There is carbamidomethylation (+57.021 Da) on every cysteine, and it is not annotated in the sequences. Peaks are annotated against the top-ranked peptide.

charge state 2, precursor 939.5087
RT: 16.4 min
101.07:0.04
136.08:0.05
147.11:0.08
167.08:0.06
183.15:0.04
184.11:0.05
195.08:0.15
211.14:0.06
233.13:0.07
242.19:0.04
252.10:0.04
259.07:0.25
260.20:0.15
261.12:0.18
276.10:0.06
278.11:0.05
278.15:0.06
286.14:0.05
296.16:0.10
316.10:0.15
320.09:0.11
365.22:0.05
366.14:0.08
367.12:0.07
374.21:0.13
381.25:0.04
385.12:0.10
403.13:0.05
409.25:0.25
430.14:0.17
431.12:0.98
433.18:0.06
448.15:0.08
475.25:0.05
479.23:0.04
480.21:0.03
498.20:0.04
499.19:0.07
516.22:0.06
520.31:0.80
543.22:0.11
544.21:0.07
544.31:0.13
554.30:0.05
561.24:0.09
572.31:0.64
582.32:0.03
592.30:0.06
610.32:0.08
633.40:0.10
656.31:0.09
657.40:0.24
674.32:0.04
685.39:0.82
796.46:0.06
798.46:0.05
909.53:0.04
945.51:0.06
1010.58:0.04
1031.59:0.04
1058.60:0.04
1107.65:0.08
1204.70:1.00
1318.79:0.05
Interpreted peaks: y(1) at 147.11, y(2) at 260.20, y(4) at 520.31, y(5) at 633.40, y(6) at 796.46, y(8) at 1010.58, y(9) at 1107.65, y(10) at 1204.70, b(2) at 276.10, b(4) at 448.15, b(5) at 561.24, b(6) at 674.32, y(2)-H2O at 242.19, b(2)-NH3 at 259.07, b(3)-NH3 at 316.10, b(4)-H2O at 430.14, b(4)-NH3 at 431.12, b(5)-H2O at 543.22, b(6)-CH4SO at 610.32, b(6)-H2O at 656.31, a(1) at 101.07, int(LP-CO) at 183.15, int(LP) at 211.14, int(PY-CO) at 233.13, int(PY) at 261.12, int(PPT-H2O) at 278.15, int(GDL) at 286.14, int(PPT) at 296.16, int(M(ox)GD) at 320.09, int(YIP) at 374.21, int(LPPT) at 409.25, int(M(ox)GDL) at 433.18, int(PTIY) at 475.25, int(PPTIY) at 572.31, int(PPTIYI) at 685.39, immonium Y at 136.08
Match: QM(ox)GDLLPPTIYIPYLK
Certainty: 0.99
Close rivals: none in contention
Mods: oxidation on M2
Elemental formula: C89H140N18O24S
Calculated mass: 1877.0009 Da
Bond coverage: 11 of 15
Order not shown by the fragments: Q1-M2, G3-D4, T9-I10, P13-Y14

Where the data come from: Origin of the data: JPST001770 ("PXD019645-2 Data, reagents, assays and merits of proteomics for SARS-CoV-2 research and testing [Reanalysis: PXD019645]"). Proteins were subjected to digestion with trypsin. The spectra were recorded on Orbitrap Fusion Lumos.